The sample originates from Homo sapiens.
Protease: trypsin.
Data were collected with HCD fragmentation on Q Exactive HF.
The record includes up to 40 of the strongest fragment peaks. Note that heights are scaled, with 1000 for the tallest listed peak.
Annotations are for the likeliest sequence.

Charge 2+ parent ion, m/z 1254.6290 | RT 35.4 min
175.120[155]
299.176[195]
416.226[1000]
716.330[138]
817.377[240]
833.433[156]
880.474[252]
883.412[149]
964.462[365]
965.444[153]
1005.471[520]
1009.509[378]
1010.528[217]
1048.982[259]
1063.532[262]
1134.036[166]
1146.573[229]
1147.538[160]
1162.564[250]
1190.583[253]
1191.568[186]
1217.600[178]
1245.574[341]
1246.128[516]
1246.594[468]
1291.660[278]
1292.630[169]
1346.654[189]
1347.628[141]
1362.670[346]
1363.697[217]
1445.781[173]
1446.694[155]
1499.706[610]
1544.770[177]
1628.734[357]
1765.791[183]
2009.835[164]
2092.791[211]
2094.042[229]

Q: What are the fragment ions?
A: y1 = 175.120; y4 = 416.226; y7 = 716.330; y8 = 817.377; y9 = 964.462; y10 = 1063.532; y11 = 1162.564; y13 = 1362.670; y14 = 1499.706; y16 = 1765.791; y16²⁺ = 883.412; y18²⁺ = 1005.471; y19²⁺ = 1048.982; y21²⁺ = 1134.036; y22²⁺ = 1190.583; b3 = 299.176; b8 = 880.474; b9 = 1009.509; b10 = 1146.573; b11 = 1217.600; b12 = 1346.654; b14 = 1544.770; parent-NH3²⁺ = 1246.128

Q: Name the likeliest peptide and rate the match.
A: [+57.0215]-ALGISPFHEHAEVVFTANDSGPR (probable, 85%)

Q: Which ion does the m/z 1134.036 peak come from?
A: That's y21²⁺ at m/z 1134.036, in other words the last 21 residues (GISPFHEHAEVVFTANDSGPR), charge 2+.

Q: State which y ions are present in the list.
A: y1, y4, y7, y8, y9, y10, y11, y13, y14, y16, y18, y19, y21 and y22.

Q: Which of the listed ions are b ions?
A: b3, b8, b9, b10, b11, b12 and b14.

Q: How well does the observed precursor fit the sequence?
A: Calc. m/z 1254.6169, error +9.6 ppm.